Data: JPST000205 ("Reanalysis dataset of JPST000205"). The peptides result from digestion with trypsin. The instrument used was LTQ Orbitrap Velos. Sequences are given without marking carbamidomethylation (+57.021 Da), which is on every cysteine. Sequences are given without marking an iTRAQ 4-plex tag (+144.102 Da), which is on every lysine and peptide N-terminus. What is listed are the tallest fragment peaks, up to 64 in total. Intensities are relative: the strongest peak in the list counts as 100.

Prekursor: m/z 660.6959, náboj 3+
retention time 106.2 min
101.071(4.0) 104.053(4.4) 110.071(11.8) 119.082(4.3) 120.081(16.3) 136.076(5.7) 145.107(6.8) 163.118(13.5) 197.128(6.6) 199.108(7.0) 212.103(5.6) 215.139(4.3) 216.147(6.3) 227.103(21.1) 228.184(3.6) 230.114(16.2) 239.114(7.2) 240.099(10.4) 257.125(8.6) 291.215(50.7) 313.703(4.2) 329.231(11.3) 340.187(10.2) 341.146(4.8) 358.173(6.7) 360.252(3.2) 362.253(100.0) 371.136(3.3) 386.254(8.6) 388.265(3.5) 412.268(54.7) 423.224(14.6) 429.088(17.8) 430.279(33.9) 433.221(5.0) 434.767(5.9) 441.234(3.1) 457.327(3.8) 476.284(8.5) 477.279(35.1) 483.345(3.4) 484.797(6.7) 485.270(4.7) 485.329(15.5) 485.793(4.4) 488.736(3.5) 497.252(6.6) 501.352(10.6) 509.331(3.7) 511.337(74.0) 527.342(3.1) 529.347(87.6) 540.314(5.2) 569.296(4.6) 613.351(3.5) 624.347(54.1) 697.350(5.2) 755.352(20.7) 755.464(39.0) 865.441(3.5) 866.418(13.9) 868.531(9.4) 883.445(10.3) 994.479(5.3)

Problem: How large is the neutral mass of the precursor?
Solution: It comes to 1979.066 Da, via (m/z − 1.00728) × 3.

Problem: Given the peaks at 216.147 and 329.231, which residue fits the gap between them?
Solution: They sit 113.084 apart, and that matches leucine or isoleucine (L/I) (residue mass 113.084).

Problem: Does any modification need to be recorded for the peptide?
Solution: No modifications to list.

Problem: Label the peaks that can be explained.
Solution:
* 291.215 = y1
* 362.253 = y2
* 477.279 = y3
* 624.347 = y4
* 883.445 = y6
* 216.147 = b1
* 329.231 = b2
* 430.279 = b3
* 529.347 = b4
* 868.531 = b7
* 865.441 = y6-H2O
* 866.418 = y6-NH3
* 433.221 = y6-H2O++
* 994.479 = y7-NH3
* 497.252 = y7-H2O++
* 412.268 = b3-H2O
* 511.337 = b4-H2O
* 501.352 = a4
* 197.128 = int VP
* 199.108 = int PE-CO
* 212.103 = int TQ-H2O
* 215.139 = int LT
* 227.103 = int PE
* 230.114 = int TQ
* 257.125 = int QQ
* 340.187 = int PEL
* 358.173 = int TQQ
* 441.234 = int PELT
* 569.296 = int PELTQ
* 697.350 = int PELTQQ
* 101.071 = imm(Q)
* 104.053 = imm(M)
* 120.081 = imm(F)

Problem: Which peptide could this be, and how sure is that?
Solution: ALTVPELTQQMFDAK
Reliability: high